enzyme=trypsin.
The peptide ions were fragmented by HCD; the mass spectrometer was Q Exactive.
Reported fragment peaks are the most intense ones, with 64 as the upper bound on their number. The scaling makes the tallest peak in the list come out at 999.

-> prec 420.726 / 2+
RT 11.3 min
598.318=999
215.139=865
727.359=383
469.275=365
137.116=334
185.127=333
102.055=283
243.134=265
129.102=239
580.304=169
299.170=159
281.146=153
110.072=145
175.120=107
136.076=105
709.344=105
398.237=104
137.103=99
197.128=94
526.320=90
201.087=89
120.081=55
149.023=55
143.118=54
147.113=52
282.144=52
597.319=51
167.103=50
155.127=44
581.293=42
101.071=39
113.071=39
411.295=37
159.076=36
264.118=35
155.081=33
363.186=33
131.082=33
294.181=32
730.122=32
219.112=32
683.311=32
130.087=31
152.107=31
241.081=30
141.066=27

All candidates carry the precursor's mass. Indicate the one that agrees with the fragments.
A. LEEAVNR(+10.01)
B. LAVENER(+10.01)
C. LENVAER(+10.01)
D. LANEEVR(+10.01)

Selected: A, LEEAVNR(+10.01).

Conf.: 99%
Fragment assignments: 185.13 y1+ | 299.17 y2+ | 398.24 y3+ | 469.28 y4+ | 598.32 y5+ | 727.36 y6+ | 243.13 b2+ | 282.14 y2-NH3+ | 580.30 y5-H2O+ | 581.29 y5-NH3+ | 709.34 y6-H2O+ | 215.14 a2+ | 201.09 int EA | 102.06 immonium E